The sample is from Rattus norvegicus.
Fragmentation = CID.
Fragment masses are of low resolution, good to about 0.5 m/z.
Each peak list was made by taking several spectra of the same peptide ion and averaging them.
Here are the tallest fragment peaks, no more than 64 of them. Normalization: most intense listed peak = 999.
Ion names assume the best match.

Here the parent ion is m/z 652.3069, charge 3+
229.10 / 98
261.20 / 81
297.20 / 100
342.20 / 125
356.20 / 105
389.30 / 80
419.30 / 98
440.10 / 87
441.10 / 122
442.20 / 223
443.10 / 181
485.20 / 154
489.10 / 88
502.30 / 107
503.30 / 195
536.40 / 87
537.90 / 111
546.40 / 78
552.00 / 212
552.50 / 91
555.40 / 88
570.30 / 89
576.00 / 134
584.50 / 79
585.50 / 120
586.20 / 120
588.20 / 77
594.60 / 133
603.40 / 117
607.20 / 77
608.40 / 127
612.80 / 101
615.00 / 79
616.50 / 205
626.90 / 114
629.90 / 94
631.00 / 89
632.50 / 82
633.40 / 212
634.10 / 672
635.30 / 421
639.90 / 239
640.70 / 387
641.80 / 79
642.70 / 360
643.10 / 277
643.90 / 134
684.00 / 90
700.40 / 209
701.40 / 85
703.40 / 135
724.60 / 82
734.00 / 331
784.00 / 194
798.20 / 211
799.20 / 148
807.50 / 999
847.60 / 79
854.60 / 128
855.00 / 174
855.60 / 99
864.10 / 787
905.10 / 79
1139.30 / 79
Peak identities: y2 +NK = 261.20, y3 +Q = 389.30, y4 +L = 502.30, y5 +N = 616.50, y6 +S = 703.40, y13 2+ = 734.00, y14 2+ +F = 807.50, y15 2+ +L = 864.10, b2 +DL = 229.10, b3 +L = 342.20, b4 +F = 489.10, b10 = 1139.30, b10 2+ = 570.30, b11 2+ +L = 626.90, b14 2+ +SNL = 784.00, b16 2+ +QN = 905.10
Best hit: DLLFSDDTECLSNLQNK (prob. 0.99)
PTMs: none | Theoretical neutral mass: 1953.8990 Da | Backbone bonds with an ion: 10 of 16 | Order not shown by the fragments: D1-L2, S5-C10